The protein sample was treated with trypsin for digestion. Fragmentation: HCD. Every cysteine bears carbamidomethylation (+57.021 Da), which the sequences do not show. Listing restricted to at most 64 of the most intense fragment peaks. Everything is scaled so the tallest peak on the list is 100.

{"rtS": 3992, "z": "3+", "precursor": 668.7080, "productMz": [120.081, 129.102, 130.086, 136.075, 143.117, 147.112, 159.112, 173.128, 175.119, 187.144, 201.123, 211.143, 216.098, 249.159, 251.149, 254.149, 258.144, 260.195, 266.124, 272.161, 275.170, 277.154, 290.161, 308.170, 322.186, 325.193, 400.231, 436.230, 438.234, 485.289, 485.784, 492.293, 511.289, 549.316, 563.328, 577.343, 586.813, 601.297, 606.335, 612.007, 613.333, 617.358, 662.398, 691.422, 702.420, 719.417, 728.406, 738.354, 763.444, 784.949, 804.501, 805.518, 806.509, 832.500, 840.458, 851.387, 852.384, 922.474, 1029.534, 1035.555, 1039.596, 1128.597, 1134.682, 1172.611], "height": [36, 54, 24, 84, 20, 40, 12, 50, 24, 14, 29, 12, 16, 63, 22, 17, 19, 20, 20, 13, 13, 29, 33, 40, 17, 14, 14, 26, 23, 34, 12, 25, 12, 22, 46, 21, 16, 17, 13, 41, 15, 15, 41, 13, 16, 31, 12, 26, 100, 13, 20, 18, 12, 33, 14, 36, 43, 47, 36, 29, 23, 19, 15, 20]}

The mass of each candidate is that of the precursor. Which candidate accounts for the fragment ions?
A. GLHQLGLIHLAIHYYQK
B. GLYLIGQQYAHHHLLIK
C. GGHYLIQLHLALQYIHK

Result: A, GLHQLGLIHLAIHYYQK. How many b and y ions match? 20 for A, 4 for B and 1 for C.

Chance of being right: 0.99
Assignments:
y1-H2O: 129.102
y1-NH3: 130.086
imm(Y): 136.075
a2: 143.117
y1: 147.112
internal LH: 251.149
y2-NH3: 258.144
internal HQ: 266.124
y2: 275.170
b3-H2O: 290.161
b3: 308.170
internal HLA: 322.186
b4: 436.230
y3: 438.234
b9²⁺: 485.289
internal LHQL: 492.293
b5: 549.316
b11²⁺: 577.343
y9²⁺: 586.813
y4: 601.297
b6: 606.335
y15³⁺: 612.007
a7: 691.422
b13²⁺: 702.420
b7: 719.417
y12²⁺: 728.406
y5: 738.354
y13²⁺: 784.949
a8: 804.501
b8: 832.500
y14-NH3²⁺: 840.458
y7: 922.474
y8: 1035.555
y9: 1172.611